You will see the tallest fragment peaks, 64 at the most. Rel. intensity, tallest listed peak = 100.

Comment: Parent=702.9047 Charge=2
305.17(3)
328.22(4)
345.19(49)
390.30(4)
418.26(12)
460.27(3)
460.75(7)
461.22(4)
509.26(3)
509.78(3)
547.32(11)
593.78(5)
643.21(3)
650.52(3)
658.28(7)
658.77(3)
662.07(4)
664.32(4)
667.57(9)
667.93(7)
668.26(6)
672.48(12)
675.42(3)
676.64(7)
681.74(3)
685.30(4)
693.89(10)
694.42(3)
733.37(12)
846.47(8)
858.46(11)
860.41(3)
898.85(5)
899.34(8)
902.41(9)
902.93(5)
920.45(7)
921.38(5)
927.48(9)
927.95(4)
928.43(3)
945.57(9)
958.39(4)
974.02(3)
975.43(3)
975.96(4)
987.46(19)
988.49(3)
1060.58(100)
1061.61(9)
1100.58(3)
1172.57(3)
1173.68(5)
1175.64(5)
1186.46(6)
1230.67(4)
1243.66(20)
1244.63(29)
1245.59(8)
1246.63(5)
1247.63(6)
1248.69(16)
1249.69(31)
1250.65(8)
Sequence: (tmtpro)-IEGELVDIGR
Match probability: 99%
Modifications: a TMTpro tag on the N-terminus | Elemental formula: C55[13C]7H106N14[15N]2O20 | Share of listed intensity explained: 49% | Bond coverage: 8 of 9 | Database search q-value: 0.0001 | Protein match: Acetylglutamate kinase (argB, A0A291Q448) | Location: 146-155 | Protein's organism: Streptomyces formicae | Stretches of unproven order: G3-E4
Annotation:
* 345.19 = y3 +IGR
* 460.27 = y4 +D
* 672.48 = y6 +LV
* 858.46 = y8 +GE
* 987.46 = y9 +E
* 418.26 = b1 +(tmtpro)-I
* 547.32 = b2 +E
* 733.37 = b4 +GE
* 846.47 = b5 +L
* 945.57 = b6 +V
* 1060.58 = b7 +D
* 1173.68 = b8 +I
* 1230.67 = b9 +G
* 927.48 = b6-H2O
* 390.30 = a1
* 693.89 = prec-H2O++
* 988.49 = y9 M+1
* 1061.61 = b7 M+1

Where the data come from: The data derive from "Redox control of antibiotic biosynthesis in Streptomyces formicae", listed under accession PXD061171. Sampled organism(s): Streptomyces formicae. Conditions of this sample: material: whole-cell biomass; medium: SFM agar; time: 5 days growth. Proteolysis: trypsin. Fragmentation: CID; instrument: Orbitrap Eclipse. Low-resolution MS/MS; allow 0.5 m/z on fragment masses.